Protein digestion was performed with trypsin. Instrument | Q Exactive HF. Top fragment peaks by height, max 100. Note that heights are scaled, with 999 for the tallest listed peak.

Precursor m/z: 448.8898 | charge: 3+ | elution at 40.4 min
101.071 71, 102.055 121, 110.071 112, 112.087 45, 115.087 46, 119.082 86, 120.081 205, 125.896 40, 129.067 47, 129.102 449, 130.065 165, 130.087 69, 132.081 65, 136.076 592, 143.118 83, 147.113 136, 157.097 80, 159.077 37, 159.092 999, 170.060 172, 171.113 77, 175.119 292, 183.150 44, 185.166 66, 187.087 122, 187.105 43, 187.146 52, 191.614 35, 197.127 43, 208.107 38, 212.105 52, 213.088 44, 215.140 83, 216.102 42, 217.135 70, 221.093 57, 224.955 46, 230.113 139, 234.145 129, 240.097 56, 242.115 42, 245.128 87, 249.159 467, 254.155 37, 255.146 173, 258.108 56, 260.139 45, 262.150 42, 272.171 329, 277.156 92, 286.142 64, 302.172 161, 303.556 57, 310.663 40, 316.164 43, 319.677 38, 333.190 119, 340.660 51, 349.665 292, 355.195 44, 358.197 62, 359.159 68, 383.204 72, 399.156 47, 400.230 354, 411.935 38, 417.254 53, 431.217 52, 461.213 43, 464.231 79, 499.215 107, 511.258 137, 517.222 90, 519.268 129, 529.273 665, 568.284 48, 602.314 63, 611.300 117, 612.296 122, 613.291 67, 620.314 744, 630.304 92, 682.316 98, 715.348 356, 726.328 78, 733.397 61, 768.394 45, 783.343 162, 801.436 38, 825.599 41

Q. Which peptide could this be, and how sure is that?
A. TQETGLWEQPR 99%

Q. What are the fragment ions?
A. {"Q immonium": 101.071, "E immonium": 102.055, "R-NH3 immonium": 112.087, "W immonium": 159.092, "y1": 175.119, "b2-H2O": 212.105, "b2-NH3": 213.088, "b2": 230.113, "y2-NH3": 255.146, "y2": 272.171, "y5-NH3++": 349.665, "b3": 359.159, "y3-NH3": 383.204, "y3": 400.230, "b5-H2O": 499.215, "y4-H2O": 511.258, "b5": 517.222, "y4": 529.273, "a6": 602.314, "b6-H2O": 612.296, "b6": 630.304, "y5": 715.348}